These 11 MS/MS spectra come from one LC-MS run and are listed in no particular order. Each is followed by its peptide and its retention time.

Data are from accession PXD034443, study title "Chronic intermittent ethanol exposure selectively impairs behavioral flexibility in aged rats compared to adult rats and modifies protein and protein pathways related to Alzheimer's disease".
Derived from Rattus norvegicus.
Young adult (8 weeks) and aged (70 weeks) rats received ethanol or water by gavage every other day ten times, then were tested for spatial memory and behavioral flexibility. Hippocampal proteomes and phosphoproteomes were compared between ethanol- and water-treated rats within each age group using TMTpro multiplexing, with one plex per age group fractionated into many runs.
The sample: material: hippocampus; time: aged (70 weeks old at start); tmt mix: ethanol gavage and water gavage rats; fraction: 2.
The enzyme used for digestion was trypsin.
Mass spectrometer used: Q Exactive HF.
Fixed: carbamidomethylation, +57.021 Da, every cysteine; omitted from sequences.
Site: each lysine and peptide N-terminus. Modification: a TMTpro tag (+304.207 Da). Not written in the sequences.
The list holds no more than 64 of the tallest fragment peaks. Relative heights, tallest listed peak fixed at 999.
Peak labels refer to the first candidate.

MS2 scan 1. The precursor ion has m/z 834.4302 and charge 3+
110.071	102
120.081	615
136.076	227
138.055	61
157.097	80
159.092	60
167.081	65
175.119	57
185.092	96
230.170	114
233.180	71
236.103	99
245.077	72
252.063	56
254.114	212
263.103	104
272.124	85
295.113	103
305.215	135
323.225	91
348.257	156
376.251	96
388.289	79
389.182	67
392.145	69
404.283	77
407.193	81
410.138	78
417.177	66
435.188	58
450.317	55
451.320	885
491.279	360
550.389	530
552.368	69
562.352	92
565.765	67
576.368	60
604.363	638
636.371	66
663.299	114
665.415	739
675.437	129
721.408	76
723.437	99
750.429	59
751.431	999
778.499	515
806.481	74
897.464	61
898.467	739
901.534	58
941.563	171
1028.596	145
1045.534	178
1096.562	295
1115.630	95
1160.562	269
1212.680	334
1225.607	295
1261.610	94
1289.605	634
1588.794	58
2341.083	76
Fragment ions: y(1) +K = 451.320, y(2) +V = 550.389, y(3) +D = 665.415, y(4) +L = 778.499, y(5) +Y = 941.563, y(6) +S = 1028.596, y(7) +S = 1115.630, y(8) +P = 1212.680, b(1) +A = 376.251, b(2) +D = 491.279, b(3) +I = 604.363, b(4) +F = 751.431, b(5) +M(ox) = 898.467, b(6) +F = 1045.534, b(7) +D = 1160.562, b(8) +E = 1289.605, b(7)-CH4SO = 1096.562, b(8)-CH4SO = 1225.607, a(1) = 348.257, a(3) = 576.368, a(4) = 723.437, a(8) = 1261.610, internal PS-CO = 157.097, internal PS-H2O = 167.081, internal PS = 185.092, internal DE = 245.077, internal PSS-H2O = 254.114, internal FD = 263.103, internal PSS = 272.124, internal FM(ox) = 295.113, internal FDE = 392.145, internal M(ox)FD = 410.138, internal PSSY = 435.188, internal PSSYLD = 663.299, imm. F = 120.081, imm. Y = 136.076, cleaved tag = 305.215
Assignment: ADIFM(ox)FDEPSSYLDVK 0.99
tR = 94.5 min

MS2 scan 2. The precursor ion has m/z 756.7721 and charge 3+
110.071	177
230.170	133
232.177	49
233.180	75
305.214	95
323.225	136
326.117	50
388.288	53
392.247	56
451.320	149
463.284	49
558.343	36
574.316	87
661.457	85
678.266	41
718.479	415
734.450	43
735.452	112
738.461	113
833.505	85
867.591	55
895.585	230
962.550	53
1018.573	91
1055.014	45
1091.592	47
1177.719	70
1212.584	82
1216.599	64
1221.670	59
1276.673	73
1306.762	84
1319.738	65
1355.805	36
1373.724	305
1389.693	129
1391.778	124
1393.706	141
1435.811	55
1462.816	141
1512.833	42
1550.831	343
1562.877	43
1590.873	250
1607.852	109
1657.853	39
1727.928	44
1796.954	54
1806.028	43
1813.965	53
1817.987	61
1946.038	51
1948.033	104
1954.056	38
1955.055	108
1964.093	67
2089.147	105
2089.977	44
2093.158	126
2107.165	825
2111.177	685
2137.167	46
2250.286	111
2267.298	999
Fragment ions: y(1) +K = 451.320, y(3) +PL = 661.457, y(4) +G = 718.479, y(5) +D = 833.505, y(6) +E = 962.550, y(7) +E = 1091.592, y(9) +GQ = 1276.673, y(10) +P = 1373.724, y(11) +K = 1806.028, b(1) +S = 392.247, b(2) +A = 463.284, b(3) +K = 895.585, b(6) +PGQ = 1177.719, b(7) +E = 1306.762, b(8) +E = 1435.811, b(9) +D = 1550.831, b(10) +G = 1607.852, b(12) +PL = 1817.987, a(3) = 867.591, cleaved tag = 305.214
Assignment: SAKPGQEEDGPLK 0.99
tR = 40.2 min

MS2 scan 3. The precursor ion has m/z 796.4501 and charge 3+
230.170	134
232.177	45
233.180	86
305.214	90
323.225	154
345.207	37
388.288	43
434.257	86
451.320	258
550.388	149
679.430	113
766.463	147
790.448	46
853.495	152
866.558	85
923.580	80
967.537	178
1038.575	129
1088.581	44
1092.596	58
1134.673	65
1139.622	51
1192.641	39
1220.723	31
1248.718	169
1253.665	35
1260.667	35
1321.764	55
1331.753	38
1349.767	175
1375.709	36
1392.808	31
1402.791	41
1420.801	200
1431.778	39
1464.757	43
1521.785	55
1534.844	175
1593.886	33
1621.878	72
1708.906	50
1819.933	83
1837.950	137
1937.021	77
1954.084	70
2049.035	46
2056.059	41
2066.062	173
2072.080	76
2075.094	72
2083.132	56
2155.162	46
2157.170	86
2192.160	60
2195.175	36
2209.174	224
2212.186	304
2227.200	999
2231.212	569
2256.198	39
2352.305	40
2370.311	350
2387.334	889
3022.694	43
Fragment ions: y(1) +K = 451.320, y(2) +V = 550.388, y(3) +E = 679.430, y(4) +S = 766.463, y(5) +S = 853.495, y(6) +N = 967.537, y(7) +A = 1038.575, y(8) +T = 1139.622, y(9) +N = 1253.665, y(11) +PN = 1464.757, y(12) +G = 1521.785, y(13) +K = 1954.084, b(1) +E = 434.257, b(2) +K = 866.558, b(3) +G = 923.580, b(5) +PN = 1134.673, b(6) +N = 1248.718, b(7) +T = 1349.767, b(8) +A = 1420.801, b(9) +N = 1534.844, b(10) +S = 1621.878, b(11) +S = 1708.906, b(12) +E = 1837.950, b(13) +V = 1937.021, b(7)-H2O = 1331.753, b(8)-H2O = 1402.791, b(12)-H2O = 1819.933, a(6) = 1220.723, a(7) = 1321.764, a(8) = 1392.808, a(10) = 1593.886, parent-H2O^3 = 790.448, parent = 2387.334, cleaved tag = 305.214
Assignment: EKGPNNTANSSEVK 0.99
tR = 31.3 min

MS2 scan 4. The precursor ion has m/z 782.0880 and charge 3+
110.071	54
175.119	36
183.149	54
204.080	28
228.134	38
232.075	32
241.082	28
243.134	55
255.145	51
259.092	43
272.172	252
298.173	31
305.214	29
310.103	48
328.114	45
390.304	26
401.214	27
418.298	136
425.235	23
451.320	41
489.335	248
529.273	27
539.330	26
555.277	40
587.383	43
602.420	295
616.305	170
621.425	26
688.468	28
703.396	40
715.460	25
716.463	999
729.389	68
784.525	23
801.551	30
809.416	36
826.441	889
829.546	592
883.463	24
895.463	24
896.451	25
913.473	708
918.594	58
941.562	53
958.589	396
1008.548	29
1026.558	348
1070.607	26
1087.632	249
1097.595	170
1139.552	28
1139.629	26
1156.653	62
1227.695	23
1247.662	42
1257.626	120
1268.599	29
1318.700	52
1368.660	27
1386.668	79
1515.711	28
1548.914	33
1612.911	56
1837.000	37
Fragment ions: y(1) +R = 175.119, y(2) +P = 272.172, y(3) +E = 401.214, y(4) +Q = 529.273, y(5) +S = 616.305, y(6) +I = 729.389, y(7) +P = 826.441, y(8) +S = 913.473, y(9) +L = 1026.558, y(10) +A = 1097.595, y(11) +C = 1257.626, y(12) +E = 1386.668, y(13) +E = 1515.711, b(1) +I = 418.298, b(2) +A = 489.335, b(3) +L = 602.420, b(4) +N = 716.463, b(5) +L = 829.546, b(6) +E = 958.589, b(7) +E = 1087.632, b(8) +C = 1247.662, b(9) +A = 1318.700, y(2)-NH3 = 255.145, y(7)-NH3 = 809.416, y(8)-H2O = 895.463, y(8)-NH3 = 896.451, y(9)-H2O = 1008.548, y(12)-H2O = 1368.660, b(6)-NH3 = 941.562, b(7)-NH3 = 1070.607, a(1) = 390.304, a(4) = 688.468, a(5) = 801.551, internal CA-CO = 204.080, internal LN = 228.134, internal CA = 232.075, internal EE-H2O = 241.082, internal LE = 243.134, internal EE = 259.092, internal PISQE = 555.277, cleaved tag = 305.214
Assignment: IALNLEECALSPISQEPR 0.99
tR = 88.4 min

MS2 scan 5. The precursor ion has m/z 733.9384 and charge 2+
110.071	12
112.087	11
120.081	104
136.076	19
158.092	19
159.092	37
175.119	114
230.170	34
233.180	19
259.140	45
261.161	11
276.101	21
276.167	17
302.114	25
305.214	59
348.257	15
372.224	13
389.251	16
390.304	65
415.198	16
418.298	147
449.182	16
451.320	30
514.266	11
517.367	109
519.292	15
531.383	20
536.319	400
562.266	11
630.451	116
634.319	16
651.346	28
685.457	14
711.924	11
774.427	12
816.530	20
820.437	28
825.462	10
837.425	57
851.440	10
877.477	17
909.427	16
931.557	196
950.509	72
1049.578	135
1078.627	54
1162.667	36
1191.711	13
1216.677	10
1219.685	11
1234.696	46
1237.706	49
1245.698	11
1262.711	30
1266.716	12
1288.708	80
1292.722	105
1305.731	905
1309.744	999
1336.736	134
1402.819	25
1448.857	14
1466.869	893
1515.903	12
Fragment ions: y(1) +R = 175.119, y(2) +T = 276.167, y(3) +L = 389.251, y(4) +F = 536.319, y(5) +D = 651.346, y(6) +W = 837.425, y(7) +I = 950.509, y(8) +V = 1049.578, b(1) +I = 418.298, b(2) +V = 517.367, b(3) +I = 630.451, b(4) +W = 816.530, b(5) +D = 931.557, b(6) +F = 1078.627, b(7) +L = 1191.711, y(1)-NH3 = 158.092, y(2)-NH3 = 259.140, y(3)-NH3 = 372.224, y(4)-NH3 = 519.292, y(5)-NH3 = 634.319, a(1) = 390.304, parent = 1466.869, internal IWD = 415.198, internal WDF = 449.182, internal VIWD = 514.266, internal IWDF = 562.266, imm. R-NH3 = 112.087, imm. F = 120.081, imm. W = 159.092, cleaved tag = 305.214
Assignment: IVIWDFLTR 0.99
tR = 101.2 min

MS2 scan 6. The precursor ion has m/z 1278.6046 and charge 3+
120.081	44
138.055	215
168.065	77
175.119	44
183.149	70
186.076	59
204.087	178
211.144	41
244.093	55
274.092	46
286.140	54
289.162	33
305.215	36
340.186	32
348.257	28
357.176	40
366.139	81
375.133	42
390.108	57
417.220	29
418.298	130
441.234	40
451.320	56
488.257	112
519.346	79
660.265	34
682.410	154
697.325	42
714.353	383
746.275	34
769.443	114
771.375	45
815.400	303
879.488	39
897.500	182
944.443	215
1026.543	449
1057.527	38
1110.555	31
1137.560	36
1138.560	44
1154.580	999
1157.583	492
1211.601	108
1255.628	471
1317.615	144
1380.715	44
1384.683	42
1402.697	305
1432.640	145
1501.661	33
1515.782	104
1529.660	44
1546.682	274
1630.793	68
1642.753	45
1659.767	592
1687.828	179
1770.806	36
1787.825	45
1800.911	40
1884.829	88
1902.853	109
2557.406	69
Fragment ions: y(1) +R = 175.119, y(2) +N = 289.162, y(3) +Q = 417.220, y(4) +A = 488.257, y(6) +PE = 714.353, y(7) +T = 815.400, y(8) +E = 944.443, y(9) +I = 1057.527, y(10) +P = 1154.580, y(11) +T = 1255.628, y(12) +F = 1402.697, y(13) +L = 1515.782, y(14) +D = 1630.793, y(15) +G = 1687.828, y(16) +L = 1800.911, b(1) +L = 418.298, b(2) +T = 519.346, b(3) +Y = 682.410, b(4) +S = 769.443, b(5) +Q = 897.500, b(6) +E = 1026.543, b(7) +M = 1157.583, b(8) +C = 1317.615, b(9) +D = 1432.640, b(10) +N = 1546.682, b(11) +I = 1659.767, b(12) +Q = 1787.825, b(13) +D = 1902.853, y(6)-NH3 = 697.325, y(10)-NH3 = 1137.560, y(12)-H2O = 1384.683, b(5)-H2O = 879.488, b(10)-NH3 = 1529.660, b(11)-NH3 = 1642.753, b(12)-NH3 = 1770.806, b(13)-H2O = 1884.829, internal PI-CO = 183.149, internal PI = 211.144, internal QD = 244.093, internal LGD = 286.140, internal PIE = 340.186, internal IQD = 357.176, internal QDM = 375.133, internal CDN = 390.108, internal TPIE = 441.234, imm. F = 120.081, cleaved tag = 305.215, y(10)-NH3 isotope = 1138.560
Assignment: LTYSQEMCDNIQDMLGDLFTPIETPEAQNR 0.99
tR = 106.0 min

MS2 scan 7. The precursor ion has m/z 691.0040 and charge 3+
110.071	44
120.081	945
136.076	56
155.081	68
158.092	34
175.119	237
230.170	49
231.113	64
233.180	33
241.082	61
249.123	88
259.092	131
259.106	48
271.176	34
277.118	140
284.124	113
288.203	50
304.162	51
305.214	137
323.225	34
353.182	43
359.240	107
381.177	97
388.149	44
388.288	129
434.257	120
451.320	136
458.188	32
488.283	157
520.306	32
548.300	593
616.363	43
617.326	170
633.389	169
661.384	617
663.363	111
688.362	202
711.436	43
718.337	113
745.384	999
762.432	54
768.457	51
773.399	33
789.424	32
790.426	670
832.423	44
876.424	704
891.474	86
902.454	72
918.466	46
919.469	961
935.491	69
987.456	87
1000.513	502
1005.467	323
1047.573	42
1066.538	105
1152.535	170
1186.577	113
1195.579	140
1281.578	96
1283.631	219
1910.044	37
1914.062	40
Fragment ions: y(1) +R = 175.119, y(2) +I = 288.203, y(3) +A = 359.240, y(4) +E = 488.283, y(5) +E = 617.326, y(6) +A = 688.362, y(7) +G = 745.384, y(8) +M = 876.424, y(9) +E = 1005.467, y(10) +F = 1152.535, y(11) +E = 1281.578, b(1) +E = 434.257, b(2) +N = 548.300, b(3) +I = 661.384, b(4) +E = 790.426, b(5) +E = 919.469, b(6) +F = 1066.538, b(7) +E = 1195.579, y(1)-NH3 = 158.092, y(2)-NH3 = 271.176, y(9)-H2O = 987.456, b(4)-NH3 = 773.399, a(2) = 520.306, a(3) = 633.389, a(4) = 762.432, a(5) = 891.474, internal EE-H2O = 241.082, internal EF-CO = 249.123, internal EE = 259.092, internal EF-H2O = 259.106, internal EF = 277.118, imm. F = 120.081, cleaved tag = 305.214
Assignment: ENIEEFEMGAEEAIR 0.99
tR = 80.0 min

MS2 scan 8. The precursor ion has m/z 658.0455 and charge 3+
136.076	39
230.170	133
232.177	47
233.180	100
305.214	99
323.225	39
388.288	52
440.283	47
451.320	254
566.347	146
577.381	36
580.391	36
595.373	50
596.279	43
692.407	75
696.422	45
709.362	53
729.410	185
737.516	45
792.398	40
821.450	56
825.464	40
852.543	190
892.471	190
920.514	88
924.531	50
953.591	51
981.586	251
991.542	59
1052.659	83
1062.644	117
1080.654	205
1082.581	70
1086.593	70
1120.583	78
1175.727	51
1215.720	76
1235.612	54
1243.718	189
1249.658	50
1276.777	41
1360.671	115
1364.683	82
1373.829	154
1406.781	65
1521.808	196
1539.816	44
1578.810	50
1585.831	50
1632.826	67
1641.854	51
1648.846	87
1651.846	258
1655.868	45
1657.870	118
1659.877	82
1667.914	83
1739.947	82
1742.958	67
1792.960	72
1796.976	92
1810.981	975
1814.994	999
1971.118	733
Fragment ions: y(1) +K = 451.320, y(2) +D = 566.347, y(3) +Y = 729.410, y(4) +Y = 892.471, y(5) +V = 991.542, y(6) +E = 1120.583, y(7) +D = 1235.612, b(1) +K = 737.516, b(2) +D = 852.543, b(3) +E = 981.586, b(4) +V = 1080.654, b(5) +Y = 1243.718, b(6) +Y = 1406.781, b(7) +D = 1521.808, b(4)-H2O = 1062.644, a(3) = 953.591, a(4) = 1052.659, a(5) = 1215.720, imm. Y = 136.076, cleaved tag = 305.214
Assignment: KDEVYYDK 0.99
tR = 43.4 min

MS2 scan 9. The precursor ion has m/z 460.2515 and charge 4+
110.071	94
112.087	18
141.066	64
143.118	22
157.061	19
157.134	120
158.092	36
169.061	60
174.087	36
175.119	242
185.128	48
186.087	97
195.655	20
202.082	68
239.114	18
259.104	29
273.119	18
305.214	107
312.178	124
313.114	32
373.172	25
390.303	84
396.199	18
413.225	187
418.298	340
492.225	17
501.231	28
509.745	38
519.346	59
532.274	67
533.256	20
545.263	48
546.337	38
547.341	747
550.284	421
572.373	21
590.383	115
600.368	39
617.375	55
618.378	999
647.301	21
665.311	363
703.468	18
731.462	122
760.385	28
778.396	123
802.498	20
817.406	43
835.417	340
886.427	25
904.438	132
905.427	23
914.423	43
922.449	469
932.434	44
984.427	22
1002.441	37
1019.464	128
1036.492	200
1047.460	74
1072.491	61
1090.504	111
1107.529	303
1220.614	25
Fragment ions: y(1) +R = 175.119, y(2) +H = 312.178, y(3) +T = 413.225, y(4) +H = 550.284, y(5) +D = 665.311, y(6) +L = 778.396, y(7) +G = 835.417, y(8) +S = 922.449, y(9) +N = 1036.492, y(10) +A = 1107.529, y(11) +I = 1220.614, b(1) +L = 418.298, b(2) +E = 547.341, b(3) +A = 618.378, b(4) +I = 731.462, b(5) +A = 802.498, y(1)-NH3 = 158.092, y(3)-NH3 = 396.199, y(4)-H2O = 532.274, y(4)-NH3 = 533.256, y(5)-H2O = 647.301, y(6)-H2O = 760.385, y(7)-H2O = 817.406, y(8)-H2O = 904.438, y(8)-NH3 = 905.427, y(9)-NH3 = 1019.464, y(9)-H2O^2 = 509.745, y(10)-NH3 = 1090.504, y(10)-H2O^2 = 545.263, b(3)-H2O = 600.368, a(1) = 390.303, a(2) = 519.346, a(3) = 590.383, a(4) = 703.468, internal AI-CO = 157.134, internal NS-CO = 174.087, internal AI = 185.128, internal AN = 186.087, internal NS = 202.082, internal HT = 239.114, internal NSG = 259.104, internal ANS = 273.119, internal SGLD = 373.172, imm. H = 110.071, imm. R-NH3 = 112.087, cleaved tag = 305.214
Assignment: LEAIANSGLDHTHR 0.99
tR = 44.0 min

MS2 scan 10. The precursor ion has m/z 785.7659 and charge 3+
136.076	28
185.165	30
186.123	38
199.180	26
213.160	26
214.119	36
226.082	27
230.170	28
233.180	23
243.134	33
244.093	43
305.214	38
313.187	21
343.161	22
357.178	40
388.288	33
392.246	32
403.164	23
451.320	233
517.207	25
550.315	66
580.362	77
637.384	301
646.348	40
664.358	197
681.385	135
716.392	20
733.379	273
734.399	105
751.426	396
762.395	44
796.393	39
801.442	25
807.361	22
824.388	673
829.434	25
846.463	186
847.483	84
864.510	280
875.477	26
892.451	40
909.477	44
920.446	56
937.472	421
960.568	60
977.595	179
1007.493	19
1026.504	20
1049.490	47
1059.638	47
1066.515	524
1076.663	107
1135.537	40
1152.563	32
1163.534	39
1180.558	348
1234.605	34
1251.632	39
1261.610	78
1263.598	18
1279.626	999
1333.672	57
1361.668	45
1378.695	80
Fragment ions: y(1) +K = 451.320, y(2) +E = 580.362, y(3) +G = 637.384, y(4) +N = 751.426, y(5) +L = 864.510, y(6) +I = 977.595, y(7) +V = 1076.663, y(12)^2 = 846.463, b(1) +S = 392.246, b(3) +GT = 550.315, b(4) +N = 664.358, b(5) +C = 824.388, b(6) +L = 937.472, b(7) +E = 1066.515, b(8) +N = 1180.558, b(9) +V = 1279.626, b(10) +V = 1378.695, y(4)-NH3 = 734.399, y(5)-NH3 = 847.483, y(6)-NH3 = 960.568, y(7)-NH3 = 1059.638, b(4)-H2O = 646.348, b(5)-NH3 = 807.361, b(6)-NH3 = 920.446, b(7)-NH3 = 1049.490, b(8)-NH3 = 1163.534, b(9)-H2O = 1261.610, b(10)-NH3 = 1361.668, a(5) = 796.393, a(6) = 909.477, a(8) = 1152.563, a(9) = 1251.632, internal VI-CO = 185.165, internal NV-CO = 186.123, internal VI = 213.160, internal NV = 214.119, internal EN-H2O = 226.082, internal LE = 243.134, internal EN = 244.093, internal NVV = 313.187, internal ENV = 343.161, internal LEN = 357.178, internal CLE = 403.164, internal NCLE = 517.207, cleaved tag = 305.214
Assignment: SGTNCLENVVILNGEK 0.99
tR = 75.1 min

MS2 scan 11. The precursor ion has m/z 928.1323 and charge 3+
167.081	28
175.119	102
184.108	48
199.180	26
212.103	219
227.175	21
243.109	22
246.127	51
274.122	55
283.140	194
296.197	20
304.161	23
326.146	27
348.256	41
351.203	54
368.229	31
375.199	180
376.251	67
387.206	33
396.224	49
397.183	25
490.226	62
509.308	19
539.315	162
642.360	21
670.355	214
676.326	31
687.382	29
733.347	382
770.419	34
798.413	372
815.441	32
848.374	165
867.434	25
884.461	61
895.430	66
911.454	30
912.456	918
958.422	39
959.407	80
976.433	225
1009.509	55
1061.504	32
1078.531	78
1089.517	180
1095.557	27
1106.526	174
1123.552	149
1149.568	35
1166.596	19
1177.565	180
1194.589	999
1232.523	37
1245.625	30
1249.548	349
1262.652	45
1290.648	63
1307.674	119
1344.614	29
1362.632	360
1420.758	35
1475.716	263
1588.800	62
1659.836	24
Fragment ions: y(1) +R = 175.119, y(2) +E = 304.161, y(3) +A = 375.199, y(4) +D = 490.226, y(6) +SV = 676.326, y(7) +G = 733.347, y(8) +D = 848.374, y(9) +Q = 976.433, y(10) +I = 1089.517, y(11) +C = 1249.548, y(12) +L = 1362.632, y(13) +I = 1475.716, y(14) +I = 1588.800, y(15) +A = 1659.836, b(1) +A = 376.251, b(2) +Y = 539.315, b(3) +M = 670.355, b(4) +Q = 798.413, b(5) +N = 912.456, b(6) +P = 1009.509, b(7) +N = 1123.552, b(8) +A = 1194.589, b(9) +I = 1307.674, b(10) +I = 1420.758, y(9)-H2O = 958.422, y(9)-NH3 = 959.407, y(11)-NH3 = 1232.523, y(12)-H2O = 1344.614, b(5)-NH3 = 895.430, b(7)-NH3 = 1106.526, b(8)-NH3 = 1177.565, b(9)-NH3 = 1290.648, a(1) = 348.256, a(3) = 642.360, a(4) = 770.419, a(5) = 884.461, a(7) = 1095.557, a(8) = 1166.596, internal NP-CO = 184.108, internal II-CO = 199.180, internal NP = 212.103, internal II = 227.175, internal QN = 243.109, internal LC-CO = 246.127, internal LC = 274.122, internal PNA = 283.140, internal NPN = 326.146, internal ILC = 387.206, internal PNAI = 396.224, internal NPNA = 397.183, internal PNAII = 509.308
Assignment: AYMQNPNAIILCIQDGSVDAER 0.99
tR = 87.9 min